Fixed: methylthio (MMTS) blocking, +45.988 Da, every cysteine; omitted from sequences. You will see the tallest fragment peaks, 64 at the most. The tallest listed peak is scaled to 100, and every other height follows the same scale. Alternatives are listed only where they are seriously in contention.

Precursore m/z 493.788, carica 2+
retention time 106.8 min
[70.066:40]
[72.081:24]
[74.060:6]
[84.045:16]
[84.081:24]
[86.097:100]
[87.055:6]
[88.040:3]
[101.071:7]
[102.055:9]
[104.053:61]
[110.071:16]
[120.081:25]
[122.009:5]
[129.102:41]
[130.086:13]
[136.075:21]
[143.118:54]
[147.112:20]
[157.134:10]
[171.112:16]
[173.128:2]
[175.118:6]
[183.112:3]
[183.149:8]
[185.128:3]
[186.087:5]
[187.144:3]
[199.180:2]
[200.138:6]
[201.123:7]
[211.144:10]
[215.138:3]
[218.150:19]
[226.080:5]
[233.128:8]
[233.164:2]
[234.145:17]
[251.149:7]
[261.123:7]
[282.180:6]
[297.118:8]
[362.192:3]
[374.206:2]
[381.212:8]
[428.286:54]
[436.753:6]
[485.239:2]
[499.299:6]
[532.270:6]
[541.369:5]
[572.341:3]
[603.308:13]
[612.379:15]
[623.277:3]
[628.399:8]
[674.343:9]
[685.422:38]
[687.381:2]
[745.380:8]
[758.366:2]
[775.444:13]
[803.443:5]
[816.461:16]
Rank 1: GLMGSIPLAK
Probability: 99%
Could also be: -
Modifications: none
Chemical formula: C44H79N11O12S
Calculated mass: 985.5630 Da
Matched intensity: 63%
Bonds covered: 7 of 9
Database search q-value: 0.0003
From protein: Probable glutamine amidotransferase DUG3 (DUG3, P53871)
Observed mass: 985.561 Da
Matched peaks:
mz,ion
70.066,Imm-P
84.081,Imm-K-NH3
86.097,Imm-L/I
104.053,Imm-M
129.102,y1-H2O+
130.086,y1-NH3+
143.118,a2+
147.112,y1+
157.134,internal LA-CO
171.112,b2+
183.149,internal IP-CO
185.128,internal LA
200.138,y2-H2O+
201.123,y2-NH3+
211.144,internal IP
218.150,y2+
282.180,internal PLA
428.286,y4+
541.369,y5+
628.399,y6+
685.422,y7+
816.461,y8+

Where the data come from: This one is from Saccharomyces cerevisiae. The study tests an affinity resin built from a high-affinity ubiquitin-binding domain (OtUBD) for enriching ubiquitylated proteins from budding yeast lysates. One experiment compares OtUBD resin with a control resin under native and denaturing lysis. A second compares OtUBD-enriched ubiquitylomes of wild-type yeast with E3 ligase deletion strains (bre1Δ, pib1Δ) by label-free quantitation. Experimental condition: material: whole cell lysate, affinity pulldown eluate; medium: YPD; time: mid-exponential phase. Peptides were produced with trypsin as the protease. The spectra were recorded on Q Exactive.